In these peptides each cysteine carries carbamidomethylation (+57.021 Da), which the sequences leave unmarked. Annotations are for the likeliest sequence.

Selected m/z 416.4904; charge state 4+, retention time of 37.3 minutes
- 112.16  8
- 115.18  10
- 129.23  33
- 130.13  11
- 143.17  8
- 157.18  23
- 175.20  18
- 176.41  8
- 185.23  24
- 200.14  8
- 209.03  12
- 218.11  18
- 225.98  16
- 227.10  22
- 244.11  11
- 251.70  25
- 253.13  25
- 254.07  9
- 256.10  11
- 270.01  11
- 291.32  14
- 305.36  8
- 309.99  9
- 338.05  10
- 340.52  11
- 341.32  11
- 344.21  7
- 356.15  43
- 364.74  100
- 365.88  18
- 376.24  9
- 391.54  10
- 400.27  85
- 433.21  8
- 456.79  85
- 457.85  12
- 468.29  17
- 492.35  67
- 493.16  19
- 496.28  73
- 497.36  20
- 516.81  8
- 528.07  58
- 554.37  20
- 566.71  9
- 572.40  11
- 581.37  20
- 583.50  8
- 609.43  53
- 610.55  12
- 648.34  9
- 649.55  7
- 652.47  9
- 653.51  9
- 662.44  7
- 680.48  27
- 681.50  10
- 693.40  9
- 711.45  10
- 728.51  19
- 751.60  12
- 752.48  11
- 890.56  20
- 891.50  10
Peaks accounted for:
175.20,y1 +R
251.70,y4 2+ +GNR
728.51,y6 +PE
364.74,y6 2+
400.27,y7 2+ +A
456.79,y8 2+ +L
492.35,y9 2+ +A
528.07,y10 2+ +A
496.28,b4
609.43,b5 +L
305.36,b5 2+
680.48,b6 +A
751.60,b7 +A
376.24,b7 2+
516.81,b10 2+ +LAP
581.37,b11 2+ +E
157.18,y1-H2O
711.45,y6-NH3
662.44,b6-H2O
572.40,b11-H2O 2+
652.47,a6
433.21,y12 3+ or b8 2+
468.29,b9 2+ or a4
497.36,b4 13C
610.55,b5 13C
681.50,b6 13C
Best hit: LRPELAALAPEGNRR
ID confidence: secure, 99%
Molecular formula: C71H123N25O21 | Theoretical neutral mass: 1661.9325 Da | Mass error: -0.0 ppm | Share of listed intensity explained: 61% | Backbone bonds with an ion: 9 of 14 | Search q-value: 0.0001

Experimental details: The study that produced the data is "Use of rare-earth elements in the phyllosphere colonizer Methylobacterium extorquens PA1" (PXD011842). The sample was taken from Methylorubrum extorquens PA1. Protease: trypsin. Peptides were fragmented with HCD and the spectra were recorded on Orbitrap Fusion. Fragment tolerance: 0.5 m/z.